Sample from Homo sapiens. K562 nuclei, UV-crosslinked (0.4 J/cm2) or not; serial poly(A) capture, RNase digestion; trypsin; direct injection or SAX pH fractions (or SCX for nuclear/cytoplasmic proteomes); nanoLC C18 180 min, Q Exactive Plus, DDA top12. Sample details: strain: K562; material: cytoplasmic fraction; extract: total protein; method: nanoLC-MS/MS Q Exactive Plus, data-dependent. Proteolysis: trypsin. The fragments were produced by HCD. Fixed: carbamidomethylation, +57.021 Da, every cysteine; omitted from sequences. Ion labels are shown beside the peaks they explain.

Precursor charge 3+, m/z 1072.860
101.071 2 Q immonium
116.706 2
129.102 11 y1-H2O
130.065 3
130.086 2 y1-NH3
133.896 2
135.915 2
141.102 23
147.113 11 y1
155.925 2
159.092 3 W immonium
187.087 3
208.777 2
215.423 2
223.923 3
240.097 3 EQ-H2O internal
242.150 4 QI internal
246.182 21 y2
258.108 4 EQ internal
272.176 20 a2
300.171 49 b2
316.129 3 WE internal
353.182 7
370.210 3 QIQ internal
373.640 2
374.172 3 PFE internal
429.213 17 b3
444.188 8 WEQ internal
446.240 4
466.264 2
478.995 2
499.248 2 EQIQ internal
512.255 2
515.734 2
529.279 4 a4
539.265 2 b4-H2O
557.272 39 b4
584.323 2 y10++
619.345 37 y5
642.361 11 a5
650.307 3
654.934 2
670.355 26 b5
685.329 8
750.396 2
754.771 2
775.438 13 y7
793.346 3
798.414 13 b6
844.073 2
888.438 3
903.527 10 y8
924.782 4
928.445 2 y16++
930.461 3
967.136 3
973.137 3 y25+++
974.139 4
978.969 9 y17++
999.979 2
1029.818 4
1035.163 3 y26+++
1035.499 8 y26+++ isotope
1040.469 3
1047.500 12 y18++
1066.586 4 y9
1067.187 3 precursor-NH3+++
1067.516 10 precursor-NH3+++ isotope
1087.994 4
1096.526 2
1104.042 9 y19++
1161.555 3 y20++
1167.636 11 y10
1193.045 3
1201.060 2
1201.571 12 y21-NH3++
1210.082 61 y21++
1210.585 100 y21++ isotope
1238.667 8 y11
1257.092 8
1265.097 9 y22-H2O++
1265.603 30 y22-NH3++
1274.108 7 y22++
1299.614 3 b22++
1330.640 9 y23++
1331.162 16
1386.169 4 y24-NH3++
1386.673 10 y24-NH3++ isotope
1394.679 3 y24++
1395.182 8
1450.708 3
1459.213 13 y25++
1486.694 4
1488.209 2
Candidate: IWEQIQPDLHTNDECVATYKGVPFEVK
Confidence in the match: 99%
Monoisotopic mass: 3215.5598 Da
Cleavages seen: 19 of 26
Protein: Aminoacyl tRNA synthase complex-interacting multifunctional protein 1 (AIMP1, Q12904)
Position in protein: 270-296
Neutral mass: 3215.558 Da
Residues whose order the peaks leave open: N12-V16, G21-V22, P23-E25